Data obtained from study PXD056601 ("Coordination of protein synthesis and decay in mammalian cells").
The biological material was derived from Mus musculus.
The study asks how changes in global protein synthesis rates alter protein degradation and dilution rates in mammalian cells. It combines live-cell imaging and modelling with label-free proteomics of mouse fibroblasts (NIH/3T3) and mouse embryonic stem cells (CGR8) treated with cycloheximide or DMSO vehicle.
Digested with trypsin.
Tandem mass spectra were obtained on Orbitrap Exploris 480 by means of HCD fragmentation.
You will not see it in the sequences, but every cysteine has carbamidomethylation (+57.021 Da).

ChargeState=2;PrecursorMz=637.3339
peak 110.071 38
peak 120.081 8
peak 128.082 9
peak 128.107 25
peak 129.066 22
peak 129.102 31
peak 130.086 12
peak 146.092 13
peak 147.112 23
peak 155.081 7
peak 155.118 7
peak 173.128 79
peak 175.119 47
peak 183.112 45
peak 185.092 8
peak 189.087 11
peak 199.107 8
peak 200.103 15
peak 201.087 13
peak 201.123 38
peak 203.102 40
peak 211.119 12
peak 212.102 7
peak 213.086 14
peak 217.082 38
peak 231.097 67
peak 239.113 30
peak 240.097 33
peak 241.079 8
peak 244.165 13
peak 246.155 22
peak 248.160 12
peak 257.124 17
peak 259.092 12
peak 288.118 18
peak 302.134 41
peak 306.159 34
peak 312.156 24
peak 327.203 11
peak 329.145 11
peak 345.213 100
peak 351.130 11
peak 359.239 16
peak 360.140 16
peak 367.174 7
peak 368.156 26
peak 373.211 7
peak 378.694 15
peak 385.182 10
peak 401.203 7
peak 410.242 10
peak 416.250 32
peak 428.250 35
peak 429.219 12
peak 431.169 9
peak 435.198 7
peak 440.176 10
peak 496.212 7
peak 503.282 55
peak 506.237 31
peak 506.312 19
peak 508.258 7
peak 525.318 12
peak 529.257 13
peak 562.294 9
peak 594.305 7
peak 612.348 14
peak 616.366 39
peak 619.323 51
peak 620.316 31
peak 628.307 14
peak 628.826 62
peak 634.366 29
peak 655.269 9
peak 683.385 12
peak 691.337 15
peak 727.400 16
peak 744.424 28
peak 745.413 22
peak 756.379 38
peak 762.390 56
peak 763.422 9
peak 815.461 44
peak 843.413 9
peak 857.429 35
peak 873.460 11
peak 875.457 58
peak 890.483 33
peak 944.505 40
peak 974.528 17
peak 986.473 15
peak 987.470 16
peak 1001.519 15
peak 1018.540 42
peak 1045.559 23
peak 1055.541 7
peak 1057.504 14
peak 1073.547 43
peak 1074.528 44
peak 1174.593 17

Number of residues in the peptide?
Its length is 12 residues.

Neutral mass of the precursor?
1272.653 Da = 2 × (m/z − 1.00728).

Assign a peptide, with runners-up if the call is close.
1) VTEEAQISAPTK 99%

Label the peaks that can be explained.
- y1 +K, 147.112
- y2 +T, 248.160
- y3 +P, 345.213
- y4 +A, 416.250
- y5 +S, 503.282
- y6 +I, 616.366
- y7 +Q, 744.424
- y8 +A, 815.461
- y9 +E, 944.505
- y10 +E, 1073.547
- y11 +T, 1174.593
- b2 +VT, 201.123
- y1-H2O, 129.102
- y1-NH3, 130.086
- y3-H2O, 327.203
- y7-NH3, 727.400
- y10-H2O, 1055.541
- b2-H2O, 183.112
- b3-H2O, 312.156
- a2, 173.128
- parent-NH3²⁺, 628.826
- internal EAQ, 329.145
- internal TEE, 360.140
Apparently also in the isolation window: TDAETHLAEMR, 2+, precursor 637.30. Ions: y1 175.119, b2 217.082, b3 288.118, y2 306.159, y3 435.198, y4 506.237, y5 619.323, b6 655.269, y6 756.379, y7 857.429, y8 986.473, y9 1057.504